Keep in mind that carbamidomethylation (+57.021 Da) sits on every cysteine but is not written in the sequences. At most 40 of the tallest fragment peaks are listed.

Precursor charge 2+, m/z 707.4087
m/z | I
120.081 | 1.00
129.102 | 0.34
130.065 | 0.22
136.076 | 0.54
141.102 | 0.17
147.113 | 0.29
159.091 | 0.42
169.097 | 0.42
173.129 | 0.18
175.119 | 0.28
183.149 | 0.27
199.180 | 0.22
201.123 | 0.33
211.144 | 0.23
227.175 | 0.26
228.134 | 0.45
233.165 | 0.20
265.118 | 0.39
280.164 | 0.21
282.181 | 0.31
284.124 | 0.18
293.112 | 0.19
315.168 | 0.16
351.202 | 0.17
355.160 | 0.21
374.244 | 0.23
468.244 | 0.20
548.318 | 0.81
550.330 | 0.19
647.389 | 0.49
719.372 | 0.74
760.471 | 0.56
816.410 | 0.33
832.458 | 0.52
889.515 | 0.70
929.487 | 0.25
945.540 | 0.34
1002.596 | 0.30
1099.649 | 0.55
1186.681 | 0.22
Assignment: LNSPLEIVPYLR (confidence 99%)
Precursor error: +0.1 ppm
Explained intensity: 40%
Bond coverage: 8 of 11
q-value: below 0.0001
Protein: Uncharacterized protein (A0A7M7GCM7)
Position in protein: 67-78
Taxon: Nasonia vitripennis
Observed mass: 1412.803 Da
Peaks accounted for: 175.119 (y1); 548.318 (y4); 647.389 (y5); 760.471 (y6); 889.515 (y7); 1002.596 (y8); 1099.649 (y9); 550.330 (y9++); 1186.681 (y10); 228.134 (b2); 315.168 (b3); 945.540 (b9-H2O); 136.076 (immonium Y)

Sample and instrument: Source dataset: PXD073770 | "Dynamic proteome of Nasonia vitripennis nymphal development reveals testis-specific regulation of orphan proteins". The biological source of the sample is Nasonia vitripennis. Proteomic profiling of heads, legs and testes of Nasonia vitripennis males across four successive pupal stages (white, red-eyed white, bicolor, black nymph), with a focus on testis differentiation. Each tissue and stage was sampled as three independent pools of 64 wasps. enzyme=trypsin. The instrument used was Q Exactive HF.